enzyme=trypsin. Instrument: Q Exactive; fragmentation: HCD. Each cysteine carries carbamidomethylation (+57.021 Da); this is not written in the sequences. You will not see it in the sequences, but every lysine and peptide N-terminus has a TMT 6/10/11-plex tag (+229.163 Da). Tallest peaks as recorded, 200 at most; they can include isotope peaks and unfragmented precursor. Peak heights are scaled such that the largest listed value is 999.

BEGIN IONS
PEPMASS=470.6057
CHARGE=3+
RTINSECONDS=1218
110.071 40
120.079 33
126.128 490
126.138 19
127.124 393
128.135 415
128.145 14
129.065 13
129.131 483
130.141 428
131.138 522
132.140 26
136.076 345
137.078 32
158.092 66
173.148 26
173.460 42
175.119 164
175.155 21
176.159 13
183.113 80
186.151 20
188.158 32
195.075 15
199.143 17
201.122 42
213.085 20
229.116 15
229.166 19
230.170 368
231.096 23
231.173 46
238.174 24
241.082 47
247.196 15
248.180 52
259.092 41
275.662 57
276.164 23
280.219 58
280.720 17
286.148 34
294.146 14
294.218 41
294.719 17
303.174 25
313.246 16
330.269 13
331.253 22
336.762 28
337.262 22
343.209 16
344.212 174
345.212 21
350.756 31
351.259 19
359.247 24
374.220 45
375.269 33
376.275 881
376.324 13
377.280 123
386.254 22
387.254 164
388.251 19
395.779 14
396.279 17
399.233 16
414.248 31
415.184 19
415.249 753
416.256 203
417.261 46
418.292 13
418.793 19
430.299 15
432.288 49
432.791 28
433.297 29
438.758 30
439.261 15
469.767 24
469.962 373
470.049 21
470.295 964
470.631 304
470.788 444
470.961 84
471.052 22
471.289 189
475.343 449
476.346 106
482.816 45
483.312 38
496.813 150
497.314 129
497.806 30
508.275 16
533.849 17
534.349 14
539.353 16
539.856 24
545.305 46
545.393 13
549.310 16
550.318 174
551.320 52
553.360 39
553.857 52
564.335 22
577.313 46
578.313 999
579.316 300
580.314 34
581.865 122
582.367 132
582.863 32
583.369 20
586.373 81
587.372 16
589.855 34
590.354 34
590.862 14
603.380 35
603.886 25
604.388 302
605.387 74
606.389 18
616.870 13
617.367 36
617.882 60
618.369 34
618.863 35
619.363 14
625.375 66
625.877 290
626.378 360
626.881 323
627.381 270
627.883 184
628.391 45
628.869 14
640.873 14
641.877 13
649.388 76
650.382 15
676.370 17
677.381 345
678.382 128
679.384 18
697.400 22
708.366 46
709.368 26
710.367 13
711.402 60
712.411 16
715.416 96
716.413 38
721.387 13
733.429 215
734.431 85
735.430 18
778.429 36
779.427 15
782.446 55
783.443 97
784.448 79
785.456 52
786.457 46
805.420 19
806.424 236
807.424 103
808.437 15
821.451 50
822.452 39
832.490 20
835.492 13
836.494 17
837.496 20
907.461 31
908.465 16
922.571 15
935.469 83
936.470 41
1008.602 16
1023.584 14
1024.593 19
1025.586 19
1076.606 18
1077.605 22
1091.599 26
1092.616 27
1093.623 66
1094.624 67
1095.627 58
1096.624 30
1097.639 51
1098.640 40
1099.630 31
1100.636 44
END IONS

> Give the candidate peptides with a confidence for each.
NAYVEEVK
Conf.: firm

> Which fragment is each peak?
376.275 (y(1) +K); 475.343 (y(2) +V); 238.174 (y(2)(2+)); 604.388 (y(3) +E); 733.429 (y(4) +E); 832.490 (y(5) +V); 344.212 (b(1) +N); 415.249 (b(2) +A); 578.313 (b(3) +Y); 677.381 (b(4) +V); 806.424 (b(5) +E); 935.469 (b(6) +E); 359.247 (y(1)-NH3); 586.373 (y(3)-H2O); 715.416 (y(4)-H2O); 387.254 (a(2)); 550.318 (a(3)); 649.388 (a(4)); 778.429 (a(5)); 201.122 (int VE-CO); 229.116 (int VE); 231.096 (int EE-CO); 241.082 (int EE-H2O); 259.092 (int EE); 136.076 (imm Y); 230.170 (whole tag); 126.128 (tag reporter); 127.124 (tag reporter); 128.135 (tag reporter); 129.131 (tag reporter); 130.141 (tag reporter); 131.138 (tag reporter); 132.140 (tag reporter M+1); 137.078 (imm Y M+1); 231.173 (whole tag M+1); 345.212 (b(1) M+1); 377.280 (y(1) M+1); 416.256 (b(2) M+1); 417.261 (b(2) M+2); 476.346 (y(2) M+1); 551.320 (a(3) M+1); 579.316 (b(3) M+1); 580.314 (b(3) M+2); 587.372 (y(3)-H2O M+1); 605.387 (y(3) M+1); 606.389 (y(3) M+2); 678.382 (b(4) M+1); 679.384 (b(4) M+2); 716.413 (y(4)-H2O M+1); 734.431 (y(4) M+1); 735.430 (y(4) M+2); 779.427 (a(5) M+1); 807.424 (b(5) M+1); 936.470 (b(6) M+1)

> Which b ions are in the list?
b1, b2, b3, b4, b5 and b6.

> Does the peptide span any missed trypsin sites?
Missed sites: 0.

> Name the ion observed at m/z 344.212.
m/z 344.212: b(1), the first residue (N), charge 1+.

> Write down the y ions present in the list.
y1, y2, y3, y4 and y5.